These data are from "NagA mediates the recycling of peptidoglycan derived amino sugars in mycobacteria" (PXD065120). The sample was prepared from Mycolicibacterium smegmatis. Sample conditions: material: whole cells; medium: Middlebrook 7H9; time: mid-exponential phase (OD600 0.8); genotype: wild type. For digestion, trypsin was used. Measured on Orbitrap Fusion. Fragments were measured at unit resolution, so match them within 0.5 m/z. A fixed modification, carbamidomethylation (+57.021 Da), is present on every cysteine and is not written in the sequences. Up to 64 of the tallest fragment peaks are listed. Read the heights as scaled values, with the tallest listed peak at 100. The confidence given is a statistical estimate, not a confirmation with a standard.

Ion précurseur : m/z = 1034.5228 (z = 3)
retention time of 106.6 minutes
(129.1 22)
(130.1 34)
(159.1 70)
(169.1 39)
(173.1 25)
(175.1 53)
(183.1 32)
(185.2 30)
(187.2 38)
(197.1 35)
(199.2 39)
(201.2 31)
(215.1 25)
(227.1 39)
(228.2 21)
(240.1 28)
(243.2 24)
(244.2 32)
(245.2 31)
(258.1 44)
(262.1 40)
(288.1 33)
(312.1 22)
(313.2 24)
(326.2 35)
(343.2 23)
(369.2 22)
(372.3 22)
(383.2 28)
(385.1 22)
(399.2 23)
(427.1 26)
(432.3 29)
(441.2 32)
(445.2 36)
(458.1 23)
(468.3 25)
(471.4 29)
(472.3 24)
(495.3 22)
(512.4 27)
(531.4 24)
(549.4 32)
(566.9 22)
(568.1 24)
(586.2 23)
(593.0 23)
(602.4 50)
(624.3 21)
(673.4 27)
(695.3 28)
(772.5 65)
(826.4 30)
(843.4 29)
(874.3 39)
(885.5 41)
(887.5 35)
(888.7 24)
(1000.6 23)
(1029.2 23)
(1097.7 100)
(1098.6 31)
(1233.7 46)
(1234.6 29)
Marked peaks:
y1: 175.1
y2: 262.1
y4: 432.3
y6: 602.4
y8: 772.5
y9: 887.5
y10: 1000.6
y11: 1097.7
y11^2: 549.4
b2: 201.2
b9: 843.4
y3-18: 343.2
b2-18: 183.1
b3-18: 312.1
b4-17: 427.1
b9-17: 826.4
a2: 173.1
Imm-W: 159.1
y11 13C: 1098.6
Suggested sequence: SLENSGAALAFGSDWPVSSGAPLDGIAVAVSR
Reliability: 0.90
Modified residues: none | Molecular formula: C136H213N37O46 | Calculated monoisotopic mass: 3100.5465 Da | Precursor error: +0.0 ppm | Intensity explained: 36% | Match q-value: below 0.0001 | Protein match: Amidohydrolase family protein (MSMEG_0445, A0QPM0) | Location: 428-459 | Precursor neutral mass: 3100.547 Da | Stretches of unproven order: S1-L2, E3-L9, A10-A21, G25-I26, A27-V28, A29-V30